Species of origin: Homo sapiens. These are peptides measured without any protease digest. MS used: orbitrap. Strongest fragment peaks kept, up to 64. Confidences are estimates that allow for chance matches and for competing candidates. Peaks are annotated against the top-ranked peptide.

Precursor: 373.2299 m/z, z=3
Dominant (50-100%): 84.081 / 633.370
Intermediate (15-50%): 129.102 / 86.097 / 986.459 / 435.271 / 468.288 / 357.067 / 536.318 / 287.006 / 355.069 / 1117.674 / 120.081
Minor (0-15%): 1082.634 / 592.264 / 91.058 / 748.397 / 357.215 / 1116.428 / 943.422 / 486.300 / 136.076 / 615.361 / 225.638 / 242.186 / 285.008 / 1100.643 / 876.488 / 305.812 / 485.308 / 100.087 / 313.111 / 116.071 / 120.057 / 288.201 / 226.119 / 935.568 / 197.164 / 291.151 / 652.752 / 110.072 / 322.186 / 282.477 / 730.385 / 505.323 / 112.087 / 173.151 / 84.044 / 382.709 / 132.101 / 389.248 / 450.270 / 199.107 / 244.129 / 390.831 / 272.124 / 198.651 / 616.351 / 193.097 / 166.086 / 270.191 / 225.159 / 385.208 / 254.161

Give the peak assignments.
Imm-K-NH3 = 84.081, Imm-L/I = 86.097, Imm-R-NH3 = 112.087, Imm-F = 120.081, y1 = 166.086, b2-NH3 = 225.159, b2 = 242.186, y2 = 322.186, int. LKD = 357.215, y3 = 435.271, b4 = 485.308, y4 = 536.318, y5-H2O = 615.361, y5 = 633.370, y6-H2O = 730.385, y6 = 748.397, y7 = 876.488, b8-NH3 = 935.568, parent = 1117.674

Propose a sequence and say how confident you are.
KLKDPTLRF
How sure: high
Alternatives: none close

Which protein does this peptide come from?
Nuclear RNA export factor 1 (NXF1, Q9UBU9), residues 444 to 452.